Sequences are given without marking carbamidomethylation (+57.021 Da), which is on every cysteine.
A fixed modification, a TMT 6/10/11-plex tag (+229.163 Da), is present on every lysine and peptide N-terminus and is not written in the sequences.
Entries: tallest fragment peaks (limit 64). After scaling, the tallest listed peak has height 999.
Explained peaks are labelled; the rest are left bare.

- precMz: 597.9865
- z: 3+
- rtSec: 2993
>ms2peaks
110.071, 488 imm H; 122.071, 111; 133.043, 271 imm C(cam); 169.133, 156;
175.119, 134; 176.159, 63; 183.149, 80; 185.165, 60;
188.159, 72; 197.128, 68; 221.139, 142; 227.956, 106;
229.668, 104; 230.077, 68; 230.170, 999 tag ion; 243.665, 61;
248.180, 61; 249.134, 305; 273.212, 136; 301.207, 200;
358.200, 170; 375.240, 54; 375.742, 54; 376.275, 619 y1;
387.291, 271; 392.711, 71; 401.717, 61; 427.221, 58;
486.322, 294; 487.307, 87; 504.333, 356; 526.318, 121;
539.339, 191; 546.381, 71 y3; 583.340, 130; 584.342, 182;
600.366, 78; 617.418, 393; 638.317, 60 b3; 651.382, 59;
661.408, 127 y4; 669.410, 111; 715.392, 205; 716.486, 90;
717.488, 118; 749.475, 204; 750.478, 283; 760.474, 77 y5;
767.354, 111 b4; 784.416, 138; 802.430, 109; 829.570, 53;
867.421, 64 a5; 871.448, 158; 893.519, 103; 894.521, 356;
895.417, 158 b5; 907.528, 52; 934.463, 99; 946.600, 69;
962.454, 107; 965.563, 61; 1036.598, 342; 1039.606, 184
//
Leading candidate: FCTEQHVDAVK (confidence 0.99)
PTMs: only the fixed ones
Elemental formula: C73[13C]8H128N18[15N]2O23S
Error: -0.8 ppm
Explained intensity: 29%
Backbone bonds with an ion: 7 of 10
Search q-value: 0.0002
From protein: GTPase-activating protein (RasGAP1, P48423)
Residues: 721-731
Species: Drosophila melanogaster
Precursor neutral mass: 1790.938 Da
Stretches of unproven order: F1-T3, A9-V10

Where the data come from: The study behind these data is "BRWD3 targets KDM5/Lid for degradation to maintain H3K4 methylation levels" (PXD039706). Sample: Drosophila melanogaster. Recorded for this sample: material: embryos; time: 18-24 h after egg laying; extract: anti-HA immunoprecipitation; mixed conditions: BRWD3-HA IP and Oregon-R control IP, 3 replicates each. Enzymatic digestion was performed using trypsin. Acquisition: HCD on Orbitrap Fusion.